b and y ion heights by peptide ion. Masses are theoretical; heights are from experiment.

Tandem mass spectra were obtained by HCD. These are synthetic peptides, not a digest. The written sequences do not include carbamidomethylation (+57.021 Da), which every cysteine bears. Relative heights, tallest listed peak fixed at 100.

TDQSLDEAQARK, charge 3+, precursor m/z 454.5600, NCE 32
(147.113,41) "y1";(217.082,53) "b2";(287.177,15) "y5 2+";(351.698,29) "y6 2+";(374.251,26) "y3";(409.212,49) "y7 2+";(465.754,42) "y8 2+";(502.310,43) "y4";(509.270,85) "y9 2+";(573.347,49) "y5";
(630.813,30) "y11 2+";(702.389,52) "y6";(817.416,100) "y7";(930.500,39) "y8";(1017.532,26) "y9"

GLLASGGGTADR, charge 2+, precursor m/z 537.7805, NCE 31
(171.113,20) "b2";(175.119,10) "y1";(284.197,47) "b3";(355.234,10) "b4";(360.667,5) "y8 2+";(396.186,3) "y9 2+";(442.266,5) "b5";(452.728,8) "y10 2+";(509.270,2) "y11 2+";(519.252,8) "y5";
(576.274,17) "y6";(633.295,47) "y7";(720.327,100) "y8";(791.364,71) "y9";(904.448,16) "y10"

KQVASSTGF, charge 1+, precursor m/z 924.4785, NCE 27
(356.229,67) "b3";(427.266,100) "b4";(514.298,73) "b5";(601.330,67) "b6";(668.325,61) "y7";(702.378,78) "b7";(759.400,46) "b8";(796.384,28) "y8"

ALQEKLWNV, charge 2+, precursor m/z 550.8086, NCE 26
(118.086,26) "y1";(185.128,71) "b2";(232.129,52) "y2";(313.187,26) "b3";(418.208,10) "y3";(435.248,6) "b7 2+";(442.230,14) "b4";(458.748,47) "y7 2+";(492.269,21) "b8 2+";(515.290,10) "y8 2+";
(570.325,9) "b5";(659.388,21) "y5";(683.409,25) "b6";(788.430,78) "y6";(869.488,56) "b7";(916.489,100) "y7";(983.531,29) "b8"

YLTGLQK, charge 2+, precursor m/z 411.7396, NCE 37
(147.113,55) "y1";(275.171,62) "y2";(277.155,15) "b2";(388.255,20) "y3";(445.277,40) "y4";(546.325,100) "y5";(659.409,25) "y6"

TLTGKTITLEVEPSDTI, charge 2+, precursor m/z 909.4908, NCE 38
(132.102,12) "y1";(215.139,72) "b2";(233.150,42) "y2";(316.187,21) "b3";(348.177,7) "y3";(373.208,4) "b4";(408.745,1) "b8 2+";(435.209,4) "y4";(465.287,6) "b9 2+";(501.303,33) "b5";
(532.261,100) "y5";(602.351,39) "b6";(661.304,3) "y6";(715.435,23) "b7";(816.483,12) "b8";(929.567,8) "b9";(1058.609,12) "b10";(1157.678,3) "b11";(1286.720,3) "b12"

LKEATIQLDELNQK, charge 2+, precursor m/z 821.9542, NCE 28
(147.113,8) "y1";(242.186,67) "b2";(275.171,17) "y2";(371.229,50) "b3";(389.214,32) "y3";(442.266,20) "b4";(502.298,20) "y4";(543.314,27) "b5";(631.341,33) "y5";(656.398,47) "b6";
(746.368,50) "y6";(765.412,53) "y13 2+";(784.456,26) "b7";(859.452,57) "y7";(897.540,28) "b8";(987.511,100) "y8";(1012.567,28) "b9";(1100.595,69) "y9";(1141.610,20) "b10";(1201.642,61) "y10";
(1254.694,9) "b11";(1272.679,57) "y11";(1368.737,9) "b12";(1401.722,96) "y12"

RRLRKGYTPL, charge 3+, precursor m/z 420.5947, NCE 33
(132.102,1) "y1";(157.108,3) "b2 2+";(229.155,100) "y2";(291.701,2) "b4 2+";(330.202,7) "y3";(355.748,2) "b5 2+";(384.259,6) "b6 2+";(465.791,11) "b7 2+";(516.315,13) "b8 2+";(552.338,2) "y9 2+";
(564.841,2) "b9 2+"

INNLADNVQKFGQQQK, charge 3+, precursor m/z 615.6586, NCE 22
(147.113,5) "y1";(228.134,28) "b2";(342.177,19) "b3";(455.261,13) "b4";(588.310,15) "y5";(602.825,11) "y10 2+";(660.339,20) "y11 2+";(695.857,100) "y12 2+";(752.399,31) "y13 2+";(809.421,80) "y14 2+";
(866.442,35) "y15 2+"

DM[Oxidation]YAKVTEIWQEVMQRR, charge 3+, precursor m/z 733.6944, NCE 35
(175.119,42) "y1";(263.070,100) "b2";(295.663,2) "y4 2+";(331.220,2) "y2";(345.197,11) "y5 2+";(409.719,1) "y6 2+";(426.133,29) "b3";(459.279,2) "y3";(473.748,2) "y7 2+";(497.170,5) "b4";
(566.788,7) "y8 2+";(590.319,3) "y4";(623.330,17) "y9 2+";(687.851,9) "y10 2+";(689.388,6) "y5";(724.333,3) "b6";(738.375,50) "y11 2+";(787.909,63) "y12 2+";(818.430,3) "y6";(851.956,43) "y13 2+";
(887.475,37) "y14 2+";(946.489,2) "y7";(954.424,1) "b8";(969.007,18) "y15 2+";(1067.508,1) "b9";(1132.568,2) "y8"

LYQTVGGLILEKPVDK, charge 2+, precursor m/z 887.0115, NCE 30
(147.113,10) "y1";(262.140,12) "y2";(277.155,16) "b2";(361.208,2) "y3";(405.213,21) "b3";(458.261,50) "y4";(506.261,18) "b4";(584.850,2) "y11 2+";(586.356,26) "y5";(605.329,5) "b5";
(634.385,2) "y12 2+";(662.351,5) "b6";(684.909,9) "y13 2+";(715.398,16) "y6";(719.372,5) "b7";(748.938,23) "y14 2+";(828.483,26) "y7";(830.469,14) "y15 2+";(832.456,8) "b8";(941.567,23) "y8";
(945.540,5) "b9";(1054.651,8) "y9";(1111.672,21) "y10";(1168.694,100) "y11";(1187.667,2) "b11";(1267.762,26) "y12";(1368.810,27) "y13";(1496.868,6) "y14"

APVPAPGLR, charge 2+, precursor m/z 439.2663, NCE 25
(169.097,31) "b2";(175.119,1) "y1";(221.642,1) "y4 2+";(257.161,1) "y5 2+";(268.166,25) "b3";(305.687,23) "y6 2+";(345.224,1) "y3";(355.221,6) "y7 2+";(365.218,1) "b4";(403.748,5) "y8 2+";
(436.255,1) "b5";(442.277,7) "y4";(513.314,3) "y5";(610.367,100) "y6";(703.414,1) "b8";(709.436,10) "y7";(806.488,1) "y8"

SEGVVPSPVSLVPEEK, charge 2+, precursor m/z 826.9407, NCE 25
(147.113,1) "y1";(217.082,4) "b2";(274.103,10) "b3";(276.155,2) "y2";(373.172,45) "b4";(405.198,1) "y3";(472.240,36) "b5";(499.282,4) "y9 2+";(502.251,27) "y4";(542.798,1) "y10 2+";
(569.293,1) "b6";(591.324,15) "y11 2+";(601.319,3) "y5";(640.858,15) "y12 2+";(656.325,2) "b7";(714.403,1) "y6";(718.903,1) "y14 2+";(783.425,1) "y15 2+";(801.435,3) "y7";(852.446,1) "b9";
(900.504,1) "y8";(939.478,1) "b10";(997.556,6) "y9";(1052.562,1) "b11";(1084.589,3) "y10";(1151.631,7) "b12";(1181.641,100) "y11";(1248.683,1) "b13";(1280.710,13) "y12";(1377.726,1) "b14";
(1379.778,1) "y13";(1436.800,1) "y14";(1506.769,1) "b15"